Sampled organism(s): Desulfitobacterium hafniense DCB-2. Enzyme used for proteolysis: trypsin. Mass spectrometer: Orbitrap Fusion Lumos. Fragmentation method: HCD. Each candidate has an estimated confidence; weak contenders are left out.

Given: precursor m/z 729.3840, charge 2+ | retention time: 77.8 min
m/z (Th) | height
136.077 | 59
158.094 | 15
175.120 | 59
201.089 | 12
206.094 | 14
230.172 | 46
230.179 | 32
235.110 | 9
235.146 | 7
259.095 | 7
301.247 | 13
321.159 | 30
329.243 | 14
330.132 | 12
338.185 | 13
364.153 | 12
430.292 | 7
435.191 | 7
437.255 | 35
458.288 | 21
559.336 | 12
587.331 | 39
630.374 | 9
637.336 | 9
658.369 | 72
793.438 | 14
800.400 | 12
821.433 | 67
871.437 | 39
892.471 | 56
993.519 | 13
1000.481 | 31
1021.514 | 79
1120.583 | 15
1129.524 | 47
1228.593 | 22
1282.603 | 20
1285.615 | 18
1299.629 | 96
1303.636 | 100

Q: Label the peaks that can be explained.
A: y1 +R at 175.120, y2 +Y at 338.185, y3 +V at 437.255, y5 +AE at 637.336, y6 +Y at 800.400, y7 +A at 871.437, y8 +E at 1000.481, y9 +E at 1129.524, b1 +[+229.1629]-V at 329.243, b2 +E at 458.288, b3 +E at 587.331, b4 +A at 658.369, b5 +Y at 821.433, b6 +A at 892.471, b7 +E at 1021.514, b8 +V at 1120.583, y1-NH3 at 158.094, y2-NH3 at 321.159, a1 at 301.247, a2 at 430.292, a3 at 559.336, a4 at 630.374, a5 at 793.438, a7 at 993.519, internal EA at 201.089, internal AY at 235.110, internal EE at 259.095, internal EEA at 330.132, internal EAY at 364.153, internal EAYA at 435.191, Y immonium at 136.077, intact tag at 230.172

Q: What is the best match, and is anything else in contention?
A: [+229.1629]-VEEAYAEVYR
Confidence: 99%

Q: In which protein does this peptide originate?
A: Phosphoribosylaminoimidazole-succinocarboxamide synthase (purC, B8FP01), residues 221 to 230.

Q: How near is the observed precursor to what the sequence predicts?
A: Taking 729.3773 as the calculated m/z, the error equals +9.2 ppm.

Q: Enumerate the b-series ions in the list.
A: b1, b2, b3, b4, b5, b6, b7 and b8.

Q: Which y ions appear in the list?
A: y1, y2, y3, y5, y6, y7, y8 and y9.